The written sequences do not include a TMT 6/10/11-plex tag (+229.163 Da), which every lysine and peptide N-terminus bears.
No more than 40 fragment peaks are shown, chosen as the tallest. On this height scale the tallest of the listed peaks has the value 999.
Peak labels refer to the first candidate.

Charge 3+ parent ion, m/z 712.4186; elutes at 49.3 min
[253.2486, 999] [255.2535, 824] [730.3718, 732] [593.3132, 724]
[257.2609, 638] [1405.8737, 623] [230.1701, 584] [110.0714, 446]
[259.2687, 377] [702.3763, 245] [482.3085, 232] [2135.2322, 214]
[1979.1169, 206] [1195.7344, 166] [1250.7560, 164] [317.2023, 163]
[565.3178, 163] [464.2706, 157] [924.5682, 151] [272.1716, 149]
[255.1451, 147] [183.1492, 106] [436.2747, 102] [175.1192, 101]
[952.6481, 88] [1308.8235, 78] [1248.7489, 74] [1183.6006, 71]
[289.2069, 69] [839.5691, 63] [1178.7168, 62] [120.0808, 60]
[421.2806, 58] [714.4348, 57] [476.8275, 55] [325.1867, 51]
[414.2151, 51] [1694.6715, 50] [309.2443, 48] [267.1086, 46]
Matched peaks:
y1	175.1192
y2	272.1716
y4	482.3085
y5	839.5691
y6	952.6481
y6^2	476.8275
y8	1195.7344
y9	1308.8235
y10	1405.8737
b1	317.2023
b2	464.2706
b3	593.3132
b4	730.3718
b5^2	414.2151
b8	1183.6006
y2-NH3	255.1451
y8-NH3	1178.7168
a1	289.2069
a2	436.2747
a3	565.3178
a4	702.3763
precursor	2135.2322
int EH	267.1086
int PLN	325.1867
int NELK	714.4348
int PLNELK	924.5682
immonium H	110.0714
immonium F	120.0808
cleaved tag	230.1701
First choice: SFEHPLNELKPIPR (99%)
PTMs: only the fixed ones | Formula: C93[13C]8H161N23[15N]2O25 | Theoretical neutral mass: 2134.2305 Da | Explained intensity: 62% | Backbone bonds with an ion: 11 of 13 | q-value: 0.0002 | Source protein: DUF3700 domain-containing protein (KIW84_063299, A0A9D5A732) | Location: 199-212 | Neutral mass: 2134.234 Da

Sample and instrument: Origin (species): Lathyrus oleraceus subsp. oleraceus. Sample conditions: material: seed protein isolate. Protease for the digest: trypsin. These spectra were measured on Q Exactive.